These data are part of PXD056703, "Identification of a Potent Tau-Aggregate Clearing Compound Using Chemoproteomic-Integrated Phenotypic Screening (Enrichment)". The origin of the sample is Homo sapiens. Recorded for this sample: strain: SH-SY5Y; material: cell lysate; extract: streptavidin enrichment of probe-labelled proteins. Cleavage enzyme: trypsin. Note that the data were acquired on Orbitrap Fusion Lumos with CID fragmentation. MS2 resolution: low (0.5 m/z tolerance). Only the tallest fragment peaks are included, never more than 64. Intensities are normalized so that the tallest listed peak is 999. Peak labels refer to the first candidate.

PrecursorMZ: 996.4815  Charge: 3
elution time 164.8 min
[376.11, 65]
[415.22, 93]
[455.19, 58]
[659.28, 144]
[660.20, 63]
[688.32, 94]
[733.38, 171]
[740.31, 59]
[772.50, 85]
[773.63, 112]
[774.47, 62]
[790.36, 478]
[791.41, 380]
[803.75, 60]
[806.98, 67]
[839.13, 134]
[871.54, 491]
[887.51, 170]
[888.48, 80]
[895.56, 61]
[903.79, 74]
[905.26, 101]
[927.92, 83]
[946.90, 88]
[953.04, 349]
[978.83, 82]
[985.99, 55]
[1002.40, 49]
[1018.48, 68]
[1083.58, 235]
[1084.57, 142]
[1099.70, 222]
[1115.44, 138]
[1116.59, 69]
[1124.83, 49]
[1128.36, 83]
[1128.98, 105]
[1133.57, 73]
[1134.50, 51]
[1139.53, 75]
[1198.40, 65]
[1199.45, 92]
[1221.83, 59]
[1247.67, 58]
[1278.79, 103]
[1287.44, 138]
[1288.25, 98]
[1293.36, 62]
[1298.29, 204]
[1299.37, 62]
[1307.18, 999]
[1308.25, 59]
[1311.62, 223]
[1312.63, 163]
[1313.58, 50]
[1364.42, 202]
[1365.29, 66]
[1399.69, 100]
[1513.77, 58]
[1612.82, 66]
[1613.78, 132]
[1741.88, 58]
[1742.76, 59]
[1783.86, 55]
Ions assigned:
376.11	y3 +DEL
733.38	y4 +K[TMT6plex]
790.36	y5 +G
1018.48	y7 +DL
1133.57	y8 +D
688.32	y10 2+ +EL
839.13	y13 2+ +SDV
895.56	y14 2+ +L
953.04	y15 2+ +D
1124.83	y18 2+ +DDI
1287.44	y21 2+ +PVE
415.22	b4
740.31	b7 +PVE
1083.58	b10 +DDI
1198.40	b11 +D
1311.62	b12 +L
1513.77	b14 +SD
1612.82	b15 +V
806.98	b15 2+
1741.88	b16 +E
871.54	b16 2+
927.92	b17 2+ +L
1099.70	b20 2+ +DDL
1128.36	b21 2+ +G
1364.42	b23 2+ +K[TMT6plex]D
772.50	y5-H2O
1115.44	y8-H2O or y18-H2O 2+
1084.57	b10 13C
1134.50	y8 13C
1312.63	b12 13C
1742.76	b16 13C
Proposed peptides:
  DGELPVEDDIDLSDVELDDLGK[TMT6plex]DEL, near certain
Elemental formula: C124[13C]4H204N27[15N]O53
Precursor error: -0.2 ppm
Protein's organism: Homo sapiens
Neutral mass: 2986.423 Da
Stretches of unproven order: D1-L4, P5-E7, D8-I10, S13-D14, D19-L20, E24-L25